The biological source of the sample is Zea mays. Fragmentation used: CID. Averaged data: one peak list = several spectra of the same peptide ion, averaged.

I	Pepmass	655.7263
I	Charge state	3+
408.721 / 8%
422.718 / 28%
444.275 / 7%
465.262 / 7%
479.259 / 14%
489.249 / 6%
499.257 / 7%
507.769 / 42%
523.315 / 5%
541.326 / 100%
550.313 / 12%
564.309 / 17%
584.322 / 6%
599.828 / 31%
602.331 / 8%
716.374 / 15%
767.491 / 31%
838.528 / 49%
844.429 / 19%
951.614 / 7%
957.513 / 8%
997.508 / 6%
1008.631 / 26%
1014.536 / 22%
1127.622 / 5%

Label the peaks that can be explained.
444.28 -> y4, 541.33 -> y5 +P, 767.49 -> y7 +LI, 838.53 -> y8 +A, 951.61 -> y9 +I, 1008.63 -> y10 +G, 489.25 -> b4, 602.33 -> b5 +I, 716.37 -> b6 +N, 844.43 -> b7 +Q, 422.72 -> b7 2+, 957.51 -> b8 +L, 479.26 -> b8 2+, 1014.54 -> b9 +G, 507.77 -> b9 2+, 1127.62 -> b10 +I, 564.31 -> b10 2+, 599.83 -> b11 2+ +A, 523.32 -> y5-H2O, 584.32 -> b5-H2O, 997.51 -> b9-NH3, 499.26 -> b9-NH3 2+

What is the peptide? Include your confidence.
HLHTINQLGIALIPPVTK
Confidence in the match: 99%
Lower-ranked matches: -

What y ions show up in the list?
y4, y5, y7, y8, y9 and y10.